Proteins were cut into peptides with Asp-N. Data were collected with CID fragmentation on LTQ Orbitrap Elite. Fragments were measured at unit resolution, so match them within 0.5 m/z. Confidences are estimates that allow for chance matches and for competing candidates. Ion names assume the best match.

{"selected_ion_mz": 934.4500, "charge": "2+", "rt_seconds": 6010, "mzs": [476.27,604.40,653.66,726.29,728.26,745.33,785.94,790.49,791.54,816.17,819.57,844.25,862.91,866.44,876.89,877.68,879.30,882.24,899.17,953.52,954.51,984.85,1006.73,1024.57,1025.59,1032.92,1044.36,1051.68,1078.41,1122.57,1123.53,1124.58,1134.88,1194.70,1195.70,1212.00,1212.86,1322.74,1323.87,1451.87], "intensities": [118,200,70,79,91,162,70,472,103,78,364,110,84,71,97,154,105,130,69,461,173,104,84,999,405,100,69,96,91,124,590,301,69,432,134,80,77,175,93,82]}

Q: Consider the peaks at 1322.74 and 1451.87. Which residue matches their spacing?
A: Taking the difference yields 129.13, in agreement with glutamate (E), residue mass 129.04.

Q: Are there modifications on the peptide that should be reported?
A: None.

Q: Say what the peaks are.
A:
476.27 → y4+
604.40 → y5+ +K
790.49 → y6+ +W
953.52 → y7+ +Y
1024.57 → y8+ +A
1123.53 → y9+ +V
1194.70 → y10+ +A
1322.74 → y11+ +Q
1451.87 → y12+ +E
726.29 → y12++
819.57 → y13++ +W
876.89 → y14++ +D
745.33 → b6+
844.25 → b7+ +V
1078.41 → b9+ +AY
882.24 → b14++
728.26 → b6-NH3+
791.54 → y6+ iso1
954.51 → y7+ iso1
1025.59 → y8+ iso1
1124.58 → y9+ iso1
1195.70 → y10+ iso1
1323.87 → y11+ iso1

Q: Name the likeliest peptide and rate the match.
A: DDWEQAVAYWKTLRS
Match confidence: almost certain, 99%

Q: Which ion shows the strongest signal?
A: m/z 1024.57: y8+, the last 8 residues (AYWKTLRS), charge 1+.

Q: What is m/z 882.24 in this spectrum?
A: The peak at m/z 882.24 comes from b14++, that is, the first 14 residues (DDWEQAVAYWKTLR), charge 2+.